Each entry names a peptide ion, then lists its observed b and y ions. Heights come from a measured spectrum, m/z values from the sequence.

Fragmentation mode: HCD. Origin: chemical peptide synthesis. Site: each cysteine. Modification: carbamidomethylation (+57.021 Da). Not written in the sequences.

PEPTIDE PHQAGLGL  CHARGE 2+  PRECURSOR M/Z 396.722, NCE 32
132.102[999] [y1]
189.123[859] [y2]
217.611[40] [b4^2+]
235.119[679] [b2]
246.122[50] [b5^2+]
302.207[20] [y3]
363.178[310] [b3]
434.215[80] [b4]
491.236[609] [b5]
604.320[180] [b6]
661.342[170] [b7]

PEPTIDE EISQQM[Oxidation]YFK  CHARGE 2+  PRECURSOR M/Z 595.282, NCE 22
147.113[250] [y1]
243.134[300] [b2]
294.181[210] [y2]
330.166[30] [b3]
430.702[130] [y6^2+]
457.245[180] [y3]
458.225[20] [b4]
474.218[919] [y7^2+]
530.760[60] [y8^2+]
586.283[380] [b5]
604.280[270] [y4]
732.339[450] [y5]
860.397[160] [y6]
896.382[20] [b7]
947.429[999] [y7]
1043.450[30] [b8]

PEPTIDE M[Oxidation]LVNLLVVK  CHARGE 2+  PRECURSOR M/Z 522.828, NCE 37
147.113[999] [y1]
246.181[659] [y2]
261.127[549] [b2]
345.250[599] [y3]
360.195[430] [b3]
458.334[340] [y4]
474.238[70] [b4]
571.418[190] [y5]
587.322[220] [b5]
685.461[729] [y6]
700.406[60] [b6]
784.529[999] [y7]
799.475[60] [b7]
897.613[170] [y8]

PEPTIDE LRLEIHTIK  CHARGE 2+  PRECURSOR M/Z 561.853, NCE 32
147.113[424] [y1]
260.197[272] [y2]
270.192[50] [b2]
361.245[222] [y3]
381.735[545] [b6^2+]
432.259[999] [b7^2+]
488.801[192] [b8^2+]
498.303[101] [y4]
512.319[212] [b4]
611.388[50] [y5]
625.403[242] [b5]
762.462[272] [b6]
853.514[71] [y7]
863.510[202] [b7]
976.594[111] [b8]

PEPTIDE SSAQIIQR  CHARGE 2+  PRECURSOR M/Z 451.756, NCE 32
175.071[260] [b2]
175.119[470] [y1]
246.108[30] [b3]
303.178[240] [y2]
374.167[80] [b4]
416.262[709] [y3]
529.346[999] [y4]
657.404[609] [y5]
728.441[579] [y6]
815.473[70] [y7]

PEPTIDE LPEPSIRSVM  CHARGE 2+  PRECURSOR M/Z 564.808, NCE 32
150.058[40] [y1]
211.144[130] [b2]
340.187[100] [b3]
395.218[240] [y7^2+]
490.282[10] [b9^2+]
492.260[20] [y4]
508.266[270] [y9^2+]
605.344[20] [y5]
692.376[50] [y6]
789.429[999] [y7]
918.471[260] [y8]
1015.524[110] [y9]

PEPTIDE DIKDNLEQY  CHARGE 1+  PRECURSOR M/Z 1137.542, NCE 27
229.118[50] [b2]
310.140[220] [y2]
357.213[100] [b3]
439.182[70] [y3]
472.240[440] [b4]
552.266[40] [y4]
586.283[579] [b5]
666.309[90] [y5]
699.367[979] [b6]
781.336[80] [y6]
828.410[939] [b7]
909.431[819] [y7]
956.468[999] [b8]
1022.515[480] [y8]

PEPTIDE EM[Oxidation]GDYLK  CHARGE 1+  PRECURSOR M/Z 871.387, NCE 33
147.113[434] [y1]
260.197[550] [y2]
277.085[174] [b2]
423.260[999] [y3]
449.134[304] [b4]
538.287[188] [y4]
595.309[565] [y5]
612.197[217] [b5]
725.281[87] [b6]
742.344[130] [y6]

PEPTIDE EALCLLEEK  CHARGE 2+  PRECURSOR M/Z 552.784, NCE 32
147.113[200] [y1]
201.087[569] [b2]
276.155[460] [y2]
314.171[80] [b3]
396.202[150] [y6^2+]
405.198[330] [y3]
452.744[80] [y7^2+]
474.202[60] [b4]
488.263[30] [y8^2+]
518.282[999] [y4]
587.286[20] [b5]
631.366[749] [y5]
791.397[919] [y6]
904.481[310] [y7]
975.518[50] [y8]